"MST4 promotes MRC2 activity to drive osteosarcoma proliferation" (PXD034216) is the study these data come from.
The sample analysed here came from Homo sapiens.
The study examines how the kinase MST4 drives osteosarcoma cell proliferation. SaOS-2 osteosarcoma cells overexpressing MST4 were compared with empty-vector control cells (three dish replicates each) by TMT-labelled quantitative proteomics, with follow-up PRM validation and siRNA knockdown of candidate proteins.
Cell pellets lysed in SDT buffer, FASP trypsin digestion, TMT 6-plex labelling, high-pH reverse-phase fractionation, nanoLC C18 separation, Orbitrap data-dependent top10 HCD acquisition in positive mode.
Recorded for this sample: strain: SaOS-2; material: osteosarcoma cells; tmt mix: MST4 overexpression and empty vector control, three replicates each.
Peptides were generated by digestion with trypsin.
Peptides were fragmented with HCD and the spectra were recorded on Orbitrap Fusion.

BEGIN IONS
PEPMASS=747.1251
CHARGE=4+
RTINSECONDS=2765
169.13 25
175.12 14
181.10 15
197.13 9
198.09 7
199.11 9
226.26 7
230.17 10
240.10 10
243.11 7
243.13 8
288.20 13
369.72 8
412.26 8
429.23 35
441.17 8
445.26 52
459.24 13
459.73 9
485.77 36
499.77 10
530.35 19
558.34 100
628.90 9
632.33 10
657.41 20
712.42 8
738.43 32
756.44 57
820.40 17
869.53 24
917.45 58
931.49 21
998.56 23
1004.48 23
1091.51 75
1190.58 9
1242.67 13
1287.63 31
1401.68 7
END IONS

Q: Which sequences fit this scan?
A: [TMT6plex]-SQLPTLEQDGGTQNPVSSPGMSQELR
Est. probability: 0.99

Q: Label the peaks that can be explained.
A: 175.12 [y1], 288.20 [y2], 632.33 [y5], 820.40 [y7], 917.45 [y8], 1004.48 [y9], 1091.51 [y10], 1190.58 [y11], 1287.63 [y12], 1401.68 [y13], 445.26 [b2], 558.34 [b3], 756.44 [b5], 869.53 [b6], 998.56 [b7], 738.43 [b5-H2O], 530.35 [a3], 169.13 [int(PV-CO)], 181.10 [int(PT-H2O)], 197.13 [int(PV)], 199.11 [int(PT)], 243.11 [int(QN)], 243.13 [int(LE)], 230.17 [tag ion]

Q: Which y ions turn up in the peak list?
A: y1, y2, y5, y7, y8, y9, y10, y11, y12 and y13.

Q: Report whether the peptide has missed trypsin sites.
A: Missed cleavages: none.

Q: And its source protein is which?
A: Transcriptional coactivator YAP1 (YAP1, P46937), residues 350 to 375.

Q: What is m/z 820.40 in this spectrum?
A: Peak at m/z 820.40, assigned y7: the last 7 residues (GMSQELR), charge 1+.